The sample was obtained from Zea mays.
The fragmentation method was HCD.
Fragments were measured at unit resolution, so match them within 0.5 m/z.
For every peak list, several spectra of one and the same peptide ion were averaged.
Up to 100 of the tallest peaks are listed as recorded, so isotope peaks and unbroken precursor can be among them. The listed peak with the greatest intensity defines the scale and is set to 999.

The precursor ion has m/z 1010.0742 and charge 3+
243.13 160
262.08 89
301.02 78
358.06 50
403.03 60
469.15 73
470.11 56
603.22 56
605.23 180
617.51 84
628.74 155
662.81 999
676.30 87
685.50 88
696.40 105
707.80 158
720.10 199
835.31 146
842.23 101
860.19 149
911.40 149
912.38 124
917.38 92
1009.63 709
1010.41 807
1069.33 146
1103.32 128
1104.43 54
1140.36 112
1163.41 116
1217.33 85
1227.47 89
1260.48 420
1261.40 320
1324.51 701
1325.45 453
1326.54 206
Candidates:
  DGAGTEEEADQNQ[Deamidated]SSALPSASM[Oxidation]DDDSIDR, 35%
  DGAGTEEEADQN[Deamidated]QSSALPSASM[Oxidation]DDDSIDR, 30%
  DGAGTEEEADQ[Deamidated]NQSSALPSASM[Oxidation]DDDSIDR, 20%
Fragment assignments (top candidate): 662.81 [y12++], 1324.51 [y12], 1325.45 [y12 M+1], 720.10 [y6], 605.23 [y5], 860.19 [b9], 835.31 [y7], 1069.33 [y9], 1103.32 [b11], 1140.36 [y10], 842.23 [b9-H2O or y16++], 1227.47 [y11], 1217.33 [b12], 301.02 [b4], 403.03 [y3], 1104.43 [b11 M+1]